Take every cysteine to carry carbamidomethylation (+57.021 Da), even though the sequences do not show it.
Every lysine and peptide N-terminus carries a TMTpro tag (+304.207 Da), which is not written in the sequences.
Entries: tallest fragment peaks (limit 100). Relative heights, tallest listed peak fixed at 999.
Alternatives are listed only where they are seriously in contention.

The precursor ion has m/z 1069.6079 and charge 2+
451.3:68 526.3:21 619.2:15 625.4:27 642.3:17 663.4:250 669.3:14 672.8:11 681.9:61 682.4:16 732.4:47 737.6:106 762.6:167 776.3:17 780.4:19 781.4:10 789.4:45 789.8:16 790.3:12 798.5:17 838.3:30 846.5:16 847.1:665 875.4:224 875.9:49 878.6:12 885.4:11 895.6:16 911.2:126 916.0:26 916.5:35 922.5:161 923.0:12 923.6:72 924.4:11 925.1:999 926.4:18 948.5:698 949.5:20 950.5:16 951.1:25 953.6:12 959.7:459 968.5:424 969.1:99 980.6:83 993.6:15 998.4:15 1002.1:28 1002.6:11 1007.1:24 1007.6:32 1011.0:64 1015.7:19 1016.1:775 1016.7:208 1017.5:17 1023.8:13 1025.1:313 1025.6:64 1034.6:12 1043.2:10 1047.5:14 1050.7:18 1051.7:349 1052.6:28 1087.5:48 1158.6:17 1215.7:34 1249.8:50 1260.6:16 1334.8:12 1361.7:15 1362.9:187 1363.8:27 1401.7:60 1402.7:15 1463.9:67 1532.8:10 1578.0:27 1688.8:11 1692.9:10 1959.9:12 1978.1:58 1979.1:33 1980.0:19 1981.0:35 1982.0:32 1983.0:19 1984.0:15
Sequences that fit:
1) KWGAPTITNDGVSIA: 0.99
Formula: C84[13C]14H158N20[15N]4O28; Monoisotopic mass: 2137.2028 Da; Explained intensity: 64%; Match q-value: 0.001; Cleavage: one end was not made by the enzyme
Fragment matches:
  681.9 b7(2+)
  732.4 b8(2+)
  737.6 b1
  789.4 b9(2+)
  847.1 b10(2+)
  875.4 b11(2+)
  923.6 b2
  925.1 b12(2+)
  959.7 b13-18(2+)
  968.5 b13(2+)
  980.6 b3
  1016.1 b14-18(2+)
  1025.1 b14(2+)
  1051.7 b4
  1052.6 b4 M+1
  1087.5 y11
  1215.7 y13
  1249.8 b6
  1362.9 b7
  1363.8 b7 M+1
  1401.7 y14
  1402.7 y14 M+1
  1463.9 b8
  1578.0 b9
  1692.9 b10

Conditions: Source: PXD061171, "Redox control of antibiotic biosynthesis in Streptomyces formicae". The sample derives from Streptomyces formicae. Digestion of the proteins employed trypsin. Fragmentation by CID; spectra measured on Orbitrap Eclipse. Expect fragment mass errors of up to 0.5 m/z.